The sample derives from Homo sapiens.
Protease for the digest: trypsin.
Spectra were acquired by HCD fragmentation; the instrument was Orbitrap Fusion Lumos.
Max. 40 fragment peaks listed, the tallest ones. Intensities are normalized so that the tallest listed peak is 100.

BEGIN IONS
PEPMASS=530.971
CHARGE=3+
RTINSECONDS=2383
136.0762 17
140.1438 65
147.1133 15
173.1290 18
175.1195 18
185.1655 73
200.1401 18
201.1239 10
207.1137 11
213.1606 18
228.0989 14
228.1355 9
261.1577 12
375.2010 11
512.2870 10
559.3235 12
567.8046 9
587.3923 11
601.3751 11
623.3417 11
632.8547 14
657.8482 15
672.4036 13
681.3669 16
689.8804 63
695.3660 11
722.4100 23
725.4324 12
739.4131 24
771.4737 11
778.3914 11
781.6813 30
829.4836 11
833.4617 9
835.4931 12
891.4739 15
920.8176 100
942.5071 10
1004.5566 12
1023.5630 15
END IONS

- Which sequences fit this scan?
  - LVNLQH(+57.02)LDLLNNK: 85%
- something else: 15%

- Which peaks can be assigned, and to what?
  185.1655 → a2
689.8804 → y11 2+
739.4131 → y12 2+
213.1606 → b2
681.3669 → y11-NH3 2+
1023.5630 → y8
147.1133 → y1
632.8547 → y10 2+
261.1577 → y2
601.3751 → y5
829.4836 → y7
375.2010 → y3
512.2870 → y8 2+
567.8046 → y9-NH3 2+

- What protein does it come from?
  Leucine-rich repeat-containing protein 59 (LRRC59, Q96AG4), residues 84 to 96.

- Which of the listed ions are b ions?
  b2.